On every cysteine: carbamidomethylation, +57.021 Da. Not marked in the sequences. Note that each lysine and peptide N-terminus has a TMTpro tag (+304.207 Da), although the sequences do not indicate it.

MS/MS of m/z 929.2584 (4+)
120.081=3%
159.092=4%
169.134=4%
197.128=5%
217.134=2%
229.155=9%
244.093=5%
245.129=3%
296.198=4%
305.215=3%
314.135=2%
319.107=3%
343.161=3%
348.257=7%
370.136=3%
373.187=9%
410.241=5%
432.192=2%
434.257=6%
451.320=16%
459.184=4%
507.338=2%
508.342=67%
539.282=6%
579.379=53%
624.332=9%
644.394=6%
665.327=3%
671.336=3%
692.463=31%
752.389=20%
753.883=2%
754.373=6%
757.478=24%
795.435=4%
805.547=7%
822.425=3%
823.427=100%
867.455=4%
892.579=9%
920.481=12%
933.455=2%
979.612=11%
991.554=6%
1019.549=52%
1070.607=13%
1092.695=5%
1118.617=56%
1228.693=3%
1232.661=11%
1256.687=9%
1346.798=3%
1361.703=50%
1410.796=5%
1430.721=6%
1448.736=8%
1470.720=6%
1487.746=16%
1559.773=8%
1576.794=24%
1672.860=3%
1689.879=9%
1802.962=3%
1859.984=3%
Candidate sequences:
* GFDQAPVVNESGAILGMVTLGNM[+15.9949]LSSLLAGK, strong
Mods: oxidation on M23 | Formula: C151[13C]14H275N37[15N]4O50S2 | Theoretical neutral mass: 3713.0029 Da | Mass error: +0.4 ppm | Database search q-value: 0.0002 | Source protein: Cystathionine beta-synthase (Cbs, P32232) | Species: Rattus norvegicus | Precursor neutral mass: 3713.004 Da | Order taken from the database: G1-D3, G12-A13, M17-L20, G21-M23
Identified fragments: 120.081 imm(F) | 169.134 internal PV-CO | 197.128 internal PV | 244.093 internal DQ | 296.198 internal PVV | 305.215 tag ion | 319.107 internal GNM[+15.9949] | 343.161 internal VNE | 410.241 internal PVVN | 432.192 internal LGNM[+15.9949] | 451.320 y1 | 508.342 y2 | 539.282 internal PVVNE | 579.379 y3 | 624.332 b3 | 692.463 y4 | 752.389 b4 | 795.435 a5 | 805.547 y5 | 823.427 b5 | 892.579 y6 | 920.481 b6 | 979.612 y7 | 991.554 a7 | 1019.549 b7 | 1092.695 y8 | 1118.617 b8 | 1232.661 b9 | 1346.798 y11-CH4SO | 1361.703 b10 | 1410.796 y11 | 1430.721 b11-H2O | 1448.736 b11 | 1487.746 b12-H2O | 1559.773 b13-NH3 | 1576.794 b13 | 1672.860 b14-NH3 | 1689.879 b14 | 1802.962 b15 | 1859.984 b16

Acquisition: Sample: Rattus norvegicus. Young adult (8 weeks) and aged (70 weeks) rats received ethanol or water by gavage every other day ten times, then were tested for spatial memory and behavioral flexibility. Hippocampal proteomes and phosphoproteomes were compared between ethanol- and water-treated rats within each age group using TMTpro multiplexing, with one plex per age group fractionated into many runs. Recorded for this sample: material: hippocampus; time: aged (70 weeks old at start); tmt mix: ethanol gavage and water gavage rats; fraction: 6. Protease for the digest: trypsin. The mass spectrometer was Q Exactive HF.